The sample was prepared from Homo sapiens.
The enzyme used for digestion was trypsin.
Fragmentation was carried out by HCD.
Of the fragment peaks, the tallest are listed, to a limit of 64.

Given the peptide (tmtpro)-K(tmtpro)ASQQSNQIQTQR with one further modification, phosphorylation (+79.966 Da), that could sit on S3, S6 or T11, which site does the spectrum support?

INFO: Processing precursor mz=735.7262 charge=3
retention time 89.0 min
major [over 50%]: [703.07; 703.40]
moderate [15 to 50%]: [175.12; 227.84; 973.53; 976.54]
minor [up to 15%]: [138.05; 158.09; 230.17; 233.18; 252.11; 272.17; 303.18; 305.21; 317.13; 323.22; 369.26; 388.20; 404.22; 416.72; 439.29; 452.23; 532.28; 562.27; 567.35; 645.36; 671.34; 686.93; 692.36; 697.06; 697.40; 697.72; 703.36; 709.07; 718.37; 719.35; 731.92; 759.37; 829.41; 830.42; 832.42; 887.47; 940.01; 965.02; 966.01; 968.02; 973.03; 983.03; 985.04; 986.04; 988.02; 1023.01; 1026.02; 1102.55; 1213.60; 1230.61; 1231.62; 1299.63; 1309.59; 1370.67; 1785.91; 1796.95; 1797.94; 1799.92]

It is S3, and not S6, that fits y9 at 1102.55 and y10 at 1230.61. When tested against y4 at 532.28, y5 at 645.36 and y9 at 1102.55, the placement at S3 holds and the placement at T11 does not. Modification site S3, peptide (tmtpro)-K(tmtpro)AS(ph)QQSNQIQTQR.

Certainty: almost certain
Ions assigned: y1 = 175.12 | y2 = 303.18 | y3 = 404.22 | y4 = 532.28 | y5 = 645.36 | y7 = 887.47 | y9 = 1102.55 | y10 = 1230.61 | b1++ = 369.26 | y1-NH3 = 158.09 | y10-NH3 = 1213.60 | y11-H3PO4 = 1299.63 | y12-H3PO4 = 1370.67 | b3-H3PO4++ = 439.29 | b5-H3PO4++ = 567.35 | b8-H3PO4++ = 731.92 | precursor-H3PO4+++ = 703.07 | whole tag = 305.21 | precursor-H3PO4+++ M+1 = 703.40 | y10 M+1 = 1231.62